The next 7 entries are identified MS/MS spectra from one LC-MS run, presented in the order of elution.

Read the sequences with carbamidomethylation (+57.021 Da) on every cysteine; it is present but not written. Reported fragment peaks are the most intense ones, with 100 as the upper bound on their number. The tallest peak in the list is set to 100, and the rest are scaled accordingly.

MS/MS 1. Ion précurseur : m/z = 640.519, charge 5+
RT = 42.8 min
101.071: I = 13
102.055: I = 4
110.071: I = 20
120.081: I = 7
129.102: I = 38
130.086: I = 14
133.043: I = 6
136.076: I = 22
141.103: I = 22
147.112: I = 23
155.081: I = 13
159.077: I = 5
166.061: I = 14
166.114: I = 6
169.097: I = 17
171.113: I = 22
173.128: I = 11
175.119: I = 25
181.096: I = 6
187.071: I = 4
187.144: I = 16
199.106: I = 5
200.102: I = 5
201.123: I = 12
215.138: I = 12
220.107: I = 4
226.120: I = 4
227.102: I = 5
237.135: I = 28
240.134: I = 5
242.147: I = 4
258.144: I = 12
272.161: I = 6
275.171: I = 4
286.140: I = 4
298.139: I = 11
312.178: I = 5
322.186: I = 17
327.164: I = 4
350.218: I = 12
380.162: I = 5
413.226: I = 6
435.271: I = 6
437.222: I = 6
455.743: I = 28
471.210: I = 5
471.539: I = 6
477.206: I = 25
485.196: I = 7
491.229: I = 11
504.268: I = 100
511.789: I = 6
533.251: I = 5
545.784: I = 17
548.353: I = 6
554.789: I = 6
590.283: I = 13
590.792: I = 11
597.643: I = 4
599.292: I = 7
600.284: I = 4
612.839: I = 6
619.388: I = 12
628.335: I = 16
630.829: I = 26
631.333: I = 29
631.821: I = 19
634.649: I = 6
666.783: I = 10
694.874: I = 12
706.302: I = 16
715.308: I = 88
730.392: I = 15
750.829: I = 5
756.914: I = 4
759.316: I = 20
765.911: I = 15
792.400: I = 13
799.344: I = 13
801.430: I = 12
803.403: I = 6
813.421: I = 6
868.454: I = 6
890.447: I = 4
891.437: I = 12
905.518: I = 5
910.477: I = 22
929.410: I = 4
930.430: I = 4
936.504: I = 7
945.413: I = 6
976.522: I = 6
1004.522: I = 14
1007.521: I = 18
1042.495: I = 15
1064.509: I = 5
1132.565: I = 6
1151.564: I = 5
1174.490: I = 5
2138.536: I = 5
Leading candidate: LAHLLASAQKEPEAAAPAPGTGGDSVCGETHR
Assignment confidence: 99%
Modifications: only the fixed ones; Elemental formula: C134H216N42O47S; Monoisotopic mass: 3197.5524 Da; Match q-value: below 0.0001
Annotated peaks:
ion	m/z
y1+ +R	175.119
y2+ +H	312.178
y3+ +T	413.226
y5+ +GE	599.292
y6+ +C	759.316
y6++	380.162
y8+ +SV	945.413
y11+ +GGD	1174.490
y13++ +GT	666.783
y14++ +P	715.308
y14+++	477.206
y15++ +A	750.829
y16++ +P	799.344
b3+ +LAH	322.186
b4+ +L	435.271
b5+ +L	548.353
b6+ +A	619.388
b9+ +SAQ	905.518
b13++	694.874
b14++ +A	730.392
b15++ +A	765.911
b16++ +A	801.430
y14-H2O++	706.302
b15-H2O++	756.914
b21-NH3++	1004.522
int APG	226.120
int AAP	240.134
int LAS	272.161
int PEA	298.139
int APGT	327.164
int PGTGGD	485.196
immonium Q	101.071
immonium E	102.055
immonium H	110.071
immonium C(cam)	133.043

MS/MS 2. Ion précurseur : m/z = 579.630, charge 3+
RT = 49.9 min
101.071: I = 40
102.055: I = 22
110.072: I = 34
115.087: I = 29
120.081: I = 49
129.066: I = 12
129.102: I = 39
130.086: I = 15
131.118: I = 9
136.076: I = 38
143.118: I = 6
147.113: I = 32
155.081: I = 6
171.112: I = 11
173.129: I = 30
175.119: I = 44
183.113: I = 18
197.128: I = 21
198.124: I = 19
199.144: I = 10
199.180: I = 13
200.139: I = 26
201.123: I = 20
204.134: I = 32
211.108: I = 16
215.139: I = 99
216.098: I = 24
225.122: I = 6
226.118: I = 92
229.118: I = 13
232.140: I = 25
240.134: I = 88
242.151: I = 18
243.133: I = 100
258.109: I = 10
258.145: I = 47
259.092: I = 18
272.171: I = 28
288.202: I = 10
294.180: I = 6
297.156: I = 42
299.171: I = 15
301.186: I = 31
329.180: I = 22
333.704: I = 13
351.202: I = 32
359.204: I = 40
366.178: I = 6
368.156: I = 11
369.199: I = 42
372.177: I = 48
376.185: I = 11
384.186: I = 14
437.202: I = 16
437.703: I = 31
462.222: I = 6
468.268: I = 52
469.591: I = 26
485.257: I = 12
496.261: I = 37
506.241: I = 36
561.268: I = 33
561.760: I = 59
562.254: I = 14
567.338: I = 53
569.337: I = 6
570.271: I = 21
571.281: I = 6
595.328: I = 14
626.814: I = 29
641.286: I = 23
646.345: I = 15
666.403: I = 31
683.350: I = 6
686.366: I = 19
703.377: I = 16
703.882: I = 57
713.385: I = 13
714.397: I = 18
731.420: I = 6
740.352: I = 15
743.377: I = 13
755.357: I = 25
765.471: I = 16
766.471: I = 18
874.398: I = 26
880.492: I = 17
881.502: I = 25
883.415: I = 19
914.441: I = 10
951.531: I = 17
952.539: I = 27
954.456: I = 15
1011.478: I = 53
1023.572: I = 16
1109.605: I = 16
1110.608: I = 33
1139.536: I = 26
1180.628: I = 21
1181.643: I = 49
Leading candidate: LEELIQGAQCVHSPR
Assignment confidence: 99%
Modifications: only the fixed ones; Elemental formula: C73H121N23O24S; Monoisotopic mass: 1735.8676 Da; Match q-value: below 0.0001
Annotated peaks:
ion	m/z
y1+ +R	175.119
y2+ +P	272.171
y3+ +S	359.204
y4+ +H	496.261
y5+ +V	595.328
y6+ +C	755.357
y7+ +Q	883.415
y8+ +A	954.456
y9+ +G	1011.478
y9++	506.241
y10+ +Q	1139.536
y10++	570.271
y11++ +I	626.814
y12++ +L	683.350
b2+ +LE	243.133
b3+ +E	372.177
b4+ +L	485.257
y10-H2O++	561.268
y10-NH3++	561.760
b2-H2O+	225.122
a2+	215.139
int IQG	299.171
immonium Q	101.071
immonium E	102.055
immonium H	110.072

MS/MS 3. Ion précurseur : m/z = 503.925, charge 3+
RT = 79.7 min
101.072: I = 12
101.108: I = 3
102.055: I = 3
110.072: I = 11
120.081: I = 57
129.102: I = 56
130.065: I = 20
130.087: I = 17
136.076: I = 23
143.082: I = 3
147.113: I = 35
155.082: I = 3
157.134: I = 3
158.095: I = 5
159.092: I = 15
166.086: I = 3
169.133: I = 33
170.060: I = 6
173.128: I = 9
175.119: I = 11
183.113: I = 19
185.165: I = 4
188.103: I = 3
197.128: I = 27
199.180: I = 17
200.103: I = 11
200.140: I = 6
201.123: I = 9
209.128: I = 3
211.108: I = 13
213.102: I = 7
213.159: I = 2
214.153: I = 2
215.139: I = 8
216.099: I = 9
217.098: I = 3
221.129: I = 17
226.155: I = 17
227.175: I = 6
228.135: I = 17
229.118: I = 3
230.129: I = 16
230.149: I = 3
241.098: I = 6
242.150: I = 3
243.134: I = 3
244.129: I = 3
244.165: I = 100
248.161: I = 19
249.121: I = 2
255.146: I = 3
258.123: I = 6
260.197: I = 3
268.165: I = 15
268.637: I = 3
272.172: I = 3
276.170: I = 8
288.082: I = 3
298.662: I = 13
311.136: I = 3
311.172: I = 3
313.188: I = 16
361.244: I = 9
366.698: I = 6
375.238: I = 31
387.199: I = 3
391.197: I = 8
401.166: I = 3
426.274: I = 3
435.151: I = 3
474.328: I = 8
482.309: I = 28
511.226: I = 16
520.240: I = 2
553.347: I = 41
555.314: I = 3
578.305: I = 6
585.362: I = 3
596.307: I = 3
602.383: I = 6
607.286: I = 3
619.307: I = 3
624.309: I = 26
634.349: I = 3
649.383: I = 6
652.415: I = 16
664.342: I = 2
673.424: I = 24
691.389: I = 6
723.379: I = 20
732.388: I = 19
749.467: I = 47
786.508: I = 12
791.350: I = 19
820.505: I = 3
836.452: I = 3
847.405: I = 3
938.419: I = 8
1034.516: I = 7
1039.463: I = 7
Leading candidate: LNTFGDDIFKDPK
Assignment confidence: 90%
Modifications: none; Elemental formula: C69H104N16O22; Monoisotopic mass: 1508.7511 Da; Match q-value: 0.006
Annotated peaks:
ion	m/z
y1+ +K	147.113
y2+ +P	244.165
y9+	1034.516
b2+ +LN	228.135
y1-H2O+	129.102
y1-NH3+	130.087
y2-H2O+	226.155
b2-NH3+	211.108
b3-H2O+	311.172
a2+	200.140
int GDD	288.082
int FKD	391.197
int GDDI	401.166
int FGDD	435.151
immonium K	101.108
immonium F	120.081

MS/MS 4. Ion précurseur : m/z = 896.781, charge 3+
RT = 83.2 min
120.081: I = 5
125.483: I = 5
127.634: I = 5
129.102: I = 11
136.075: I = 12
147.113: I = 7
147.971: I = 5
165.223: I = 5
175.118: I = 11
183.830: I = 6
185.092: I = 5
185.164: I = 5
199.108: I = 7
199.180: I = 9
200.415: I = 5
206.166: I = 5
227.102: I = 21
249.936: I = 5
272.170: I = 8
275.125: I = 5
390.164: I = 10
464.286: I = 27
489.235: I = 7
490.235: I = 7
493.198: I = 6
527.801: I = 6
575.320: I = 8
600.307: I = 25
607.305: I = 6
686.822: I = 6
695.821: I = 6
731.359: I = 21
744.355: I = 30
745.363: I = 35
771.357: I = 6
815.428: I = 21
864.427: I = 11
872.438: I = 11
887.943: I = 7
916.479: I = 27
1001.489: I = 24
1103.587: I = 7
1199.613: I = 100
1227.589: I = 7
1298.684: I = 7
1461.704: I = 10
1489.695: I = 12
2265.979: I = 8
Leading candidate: REESLEKEPEYVPWTATSGPGGIR
Assignment confidence: 90%
Modifications: none; Elemental formula: C118H182N32O40; Monoisotopic mass: 2687.3191 Da; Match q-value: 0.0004
Annotated peaks:
ion	m/z
y1+ +R	175.118
y9+	815.428
y10+ +T	916.479
y12+ +PW	1199.613
y12++	600.307
y13+ +V	1298.684
b6+	744.355
b7+ +K	872.438
b8+ +E	1001.489
b10+ +PE	1227.589
b11++ +Y	695.821
b12+ +V	1489.695
b12++	745.363
b11-H2O++	686.822
int EP-CO	199.108
int EP	227.102
int PEY	390.164
int PEYV	489.235
immonium Y	136.075

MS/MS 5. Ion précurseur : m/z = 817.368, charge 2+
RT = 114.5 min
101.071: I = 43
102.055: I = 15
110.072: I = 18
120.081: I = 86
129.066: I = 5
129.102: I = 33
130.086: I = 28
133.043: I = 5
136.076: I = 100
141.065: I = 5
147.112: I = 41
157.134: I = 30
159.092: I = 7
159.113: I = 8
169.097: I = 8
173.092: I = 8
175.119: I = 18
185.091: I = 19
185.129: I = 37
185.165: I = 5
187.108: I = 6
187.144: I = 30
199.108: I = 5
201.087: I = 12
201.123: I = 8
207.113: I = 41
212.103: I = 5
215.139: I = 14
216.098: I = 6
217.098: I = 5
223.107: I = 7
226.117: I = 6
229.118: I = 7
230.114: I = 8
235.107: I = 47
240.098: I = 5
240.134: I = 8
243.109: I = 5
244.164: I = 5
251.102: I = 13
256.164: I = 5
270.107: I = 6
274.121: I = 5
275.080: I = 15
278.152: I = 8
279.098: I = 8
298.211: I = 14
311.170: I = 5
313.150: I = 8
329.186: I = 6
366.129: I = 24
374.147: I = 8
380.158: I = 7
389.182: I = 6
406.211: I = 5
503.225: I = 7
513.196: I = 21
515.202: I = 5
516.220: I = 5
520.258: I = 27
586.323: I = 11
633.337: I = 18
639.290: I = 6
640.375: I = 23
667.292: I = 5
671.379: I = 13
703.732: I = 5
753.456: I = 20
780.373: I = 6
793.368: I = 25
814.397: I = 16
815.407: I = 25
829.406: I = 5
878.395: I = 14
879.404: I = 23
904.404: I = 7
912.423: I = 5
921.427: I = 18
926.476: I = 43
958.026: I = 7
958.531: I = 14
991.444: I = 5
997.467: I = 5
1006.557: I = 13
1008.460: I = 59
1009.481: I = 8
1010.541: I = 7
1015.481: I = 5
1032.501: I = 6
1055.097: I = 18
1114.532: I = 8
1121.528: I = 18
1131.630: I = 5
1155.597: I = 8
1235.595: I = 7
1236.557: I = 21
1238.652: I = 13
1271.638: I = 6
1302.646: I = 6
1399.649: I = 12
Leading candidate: FSYDLSQCINQMK
Assignment confidence: 99%
Modifications: only the fixed ones; Elemental formula: C70H108N18O23S2; Monoisotopic mass: 1632.7276 Da; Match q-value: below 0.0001
Annotated peaks:
ion	m/z
y1+ +K	147.112
y2+ +M	278.152
y3+ +Q	406.211
y4+ +N	520.258
y5+ +I	633.337
y6+ +C	793.368
y7+ +Q	921.427
y8+ +S	1008.460
y10+ +DL	1236.557
b2+ +FS	235.107
b4+ +YD	513.196
y1-H2O+	129.102
y1-NH3+	130.086
y3-NH3+	389.182
y4-NH3+	503.225
y7-NH3+	904.404
b2-H2O+	217.098
b3-H2O+	380.158
a2+	207.113
int LS	201.123
int SQ	216.098
int SY-CO	223.107
int DL	229.118
int NQ	243.109
int SY	251.102
int CI	274.121
int YD	279.098
int SYD	366.129
int NQM	374.147
int QCIN	516.220
immonium Q	101.071
immonium F	120.081
immonium C(cam)	133.043
immonium Y	136.076

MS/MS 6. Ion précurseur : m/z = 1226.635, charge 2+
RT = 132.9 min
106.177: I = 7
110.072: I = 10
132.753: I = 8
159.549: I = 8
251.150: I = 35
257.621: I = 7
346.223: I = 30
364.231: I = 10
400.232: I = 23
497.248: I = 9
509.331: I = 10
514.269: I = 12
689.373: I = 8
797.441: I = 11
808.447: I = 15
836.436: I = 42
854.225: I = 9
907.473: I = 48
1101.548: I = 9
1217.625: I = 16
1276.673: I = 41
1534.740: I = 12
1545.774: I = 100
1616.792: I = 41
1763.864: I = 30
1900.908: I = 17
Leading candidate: HLISTHFAPGDFQGFALVNPQR
Assignment confidence: 90%
Modifications: none; Elemental formula: C113H166N32O30; Monoisotopic mass: 2451.2448 Da; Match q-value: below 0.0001
Annotated peaks:
ion	m/z
y3+ +PQR	400.232
y4+ +N	514.269
y11+	1276.673
y14+ +PGD	1545.774
y15+ +A	1616.792
y16+ +F	1763.864
y17+ +H	1900.908
y20++ +IST	1101.548
b2+ +HL	251.150
b3+ +I	364.231
b6+ +STH	689.373
b7+ +F	836.436
b8+ +A	907.473
y4-NH3+	497.248
b3-H2O+	346.223
a7+	808.447
prec-H2O++	1217.625
immonium H	110.072

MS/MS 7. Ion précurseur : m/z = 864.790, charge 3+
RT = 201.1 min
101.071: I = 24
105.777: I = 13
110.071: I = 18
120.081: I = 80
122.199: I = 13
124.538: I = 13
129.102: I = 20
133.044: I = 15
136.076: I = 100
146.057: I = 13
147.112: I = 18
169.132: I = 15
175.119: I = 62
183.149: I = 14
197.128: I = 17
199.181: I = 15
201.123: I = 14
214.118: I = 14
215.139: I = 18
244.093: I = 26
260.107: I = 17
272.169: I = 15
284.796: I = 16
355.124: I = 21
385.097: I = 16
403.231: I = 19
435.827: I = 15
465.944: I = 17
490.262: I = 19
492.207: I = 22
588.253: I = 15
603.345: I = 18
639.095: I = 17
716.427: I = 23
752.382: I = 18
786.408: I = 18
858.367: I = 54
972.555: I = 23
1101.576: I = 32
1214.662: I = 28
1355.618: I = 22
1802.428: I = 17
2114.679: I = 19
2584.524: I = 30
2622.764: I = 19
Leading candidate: DKENSVLSYQTILEQQILSIDR
Assignment confidence: 90%
Modifications: none; Elemental formula: C112H186N30O40; Monoisotopic mass: 2591.3443 Da; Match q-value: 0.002
Annotated peaks:
ion	m/z
y1+ +R	175.119
y3+ +ID	403.231
y4+ +S	490.262
y5+ +L	603.345
y6+ +I	716.427
y8+ +QQ	972.555
y9+ +E	1101.576
y10+ +L	1214.662
b7+	786.408
immonium Q	101.071
immonium Y	136.076

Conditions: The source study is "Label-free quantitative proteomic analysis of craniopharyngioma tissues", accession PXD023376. The sample was obtained from Homo sapiens. Sample conditions: material: tumor tissue; clinical group: adamantinomatous craniopharyngioma. Enzymatic digestion was performed using trypsin. Instrument used: Q Exactive Plus. Fragmentation used: HCD.